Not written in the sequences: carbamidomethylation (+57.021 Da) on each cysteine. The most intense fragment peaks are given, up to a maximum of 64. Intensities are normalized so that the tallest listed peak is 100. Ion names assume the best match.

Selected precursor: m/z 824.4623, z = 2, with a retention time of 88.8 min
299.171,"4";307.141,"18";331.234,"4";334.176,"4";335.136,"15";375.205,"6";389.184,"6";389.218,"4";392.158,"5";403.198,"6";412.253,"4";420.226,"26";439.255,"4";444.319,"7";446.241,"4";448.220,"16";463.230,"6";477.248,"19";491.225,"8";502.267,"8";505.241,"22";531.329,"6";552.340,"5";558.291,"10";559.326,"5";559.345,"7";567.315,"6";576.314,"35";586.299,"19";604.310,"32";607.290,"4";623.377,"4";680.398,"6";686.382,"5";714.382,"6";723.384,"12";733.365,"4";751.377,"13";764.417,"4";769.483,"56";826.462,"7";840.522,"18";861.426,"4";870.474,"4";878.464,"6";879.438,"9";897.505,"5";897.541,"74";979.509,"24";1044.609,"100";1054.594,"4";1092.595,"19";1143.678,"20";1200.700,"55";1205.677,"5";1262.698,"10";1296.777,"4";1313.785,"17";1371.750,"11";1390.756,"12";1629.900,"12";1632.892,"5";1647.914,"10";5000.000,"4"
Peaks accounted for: a(4) (307.14); y(3) (331.23); GYI internal (334.18); b(4) (335.14); VFGA internal (375.21); y(8)-NH3^2 (412.25); a(5) (420.23); PIDL internal (439.26); y(4) (444.32); b(5) (448.22); a(6) (477.25); b(6) (505.24); PIDLI internal (552.34); y(5) (559.35); a(7) (576.31); b(7)-H2O (586.30); b(7) (604.31); PIDLIA internal (623.38); a(8) (723.38); b(8)-H2O (733.37); b(8) (751.38); y(7) (769.48); y(8) (840.52); b(10)-H2O (861.43); b(10) (879.44); y(9) (897.54); y(10) (1044.61); y(11) (1143.68); y(12) (1200.70); y(13) (1313.79); prec (1647.91)
Peptide candidates:
1. GGGYIGVFGAPIDLIAK - 99%
Molecular formula: C78H122N18O21
Theoretical neutral mass: 1646.9032 Da
Matched intensity: 73%
Bonds covered: 10 of 16
Neutral mass: 1646.910 Da

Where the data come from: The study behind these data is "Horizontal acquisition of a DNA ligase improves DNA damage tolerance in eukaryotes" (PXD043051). Sample species: Adineta vaga. Sample conditions: material: whole animal soluble protein extract. Digestion protease: trypsin. Instrument: timsTOF Pro.